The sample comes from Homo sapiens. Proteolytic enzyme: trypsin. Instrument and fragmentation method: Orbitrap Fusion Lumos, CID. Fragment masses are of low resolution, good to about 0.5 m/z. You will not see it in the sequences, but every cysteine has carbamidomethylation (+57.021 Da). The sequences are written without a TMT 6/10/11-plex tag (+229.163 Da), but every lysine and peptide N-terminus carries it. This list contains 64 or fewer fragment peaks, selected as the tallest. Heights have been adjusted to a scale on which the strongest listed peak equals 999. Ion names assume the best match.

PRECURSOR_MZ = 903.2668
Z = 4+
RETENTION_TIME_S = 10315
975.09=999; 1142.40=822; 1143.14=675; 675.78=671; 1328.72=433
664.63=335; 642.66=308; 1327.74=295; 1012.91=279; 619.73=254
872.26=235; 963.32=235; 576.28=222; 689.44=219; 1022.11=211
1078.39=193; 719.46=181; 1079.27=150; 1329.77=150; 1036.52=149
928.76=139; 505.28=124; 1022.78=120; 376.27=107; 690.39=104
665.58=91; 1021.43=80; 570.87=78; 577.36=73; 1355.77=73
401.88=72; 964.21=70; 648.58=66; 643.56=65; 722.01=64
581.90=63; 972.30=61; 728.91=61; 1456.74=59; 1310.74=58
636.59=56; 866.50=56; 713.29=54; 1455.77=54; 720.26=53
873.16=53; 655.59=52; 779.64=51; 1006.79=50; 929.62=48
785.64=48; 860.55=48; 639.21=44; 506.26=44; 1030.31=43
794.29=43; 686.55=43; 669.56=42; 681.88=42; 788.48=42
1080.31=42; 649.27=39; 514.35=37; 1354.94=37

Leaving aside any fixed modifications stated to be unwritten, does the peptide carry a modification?
No, nothing to report.

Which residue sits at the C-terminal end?
Lysine (K)

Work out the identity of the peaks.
[(376.27, "y1 +K"), (505.28, "y2 +E"), (576.28, "y3 +A"), (689.44, "y4 +L"), (788.48, "y5 +V"), (1327.74, "y10"), (664.63, "y10++"), (1455.77, "y11 +Q"), (401.88, "b4++"), (514.35, "b7++ +PGA"), (570.87, "b8++ +L"), (642.66, "b10++ +SG"), (686.55, "b11++ +S"), (722.01, "b12++ +A"), (872.26, "b15++ +DGQ"), (928.76, "b16++ +L"), (1078.39, "b19++ +SVL"), (1142.40, "b20++ +Q"), (1354.94, "b24++"), (1310.74, "y10-NH3"), (963.32, "b17-H2O++ or b17-NH3++"), (506.26, "y2 isotope"), (577.36, "y3 isotope"), (690.39, "y4 isotope"), (1456.74, "y11 isotope")]

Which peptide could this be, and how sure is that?
GTGKPGALSGSADGQLSVLQPNTINVLAEK [99%]

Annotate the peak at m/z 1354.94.
m/z 1354.94 is labelled b24++, which refers to the first 24 residues (GTGKPGALSGSADGQLSVLQPNTI), charge 2+.

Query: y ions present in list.
y1, y2, y3, y4, y5, y10 and y11.

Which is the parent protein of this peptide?
Ubiquitin carboxyl-terminal hydrolase BAP1 (BAP1, Q92560), residues 422 to 451.

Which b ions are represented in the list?
b4, b7, b8, b10, b11, b12, b15, b16, b19, b20 and b24.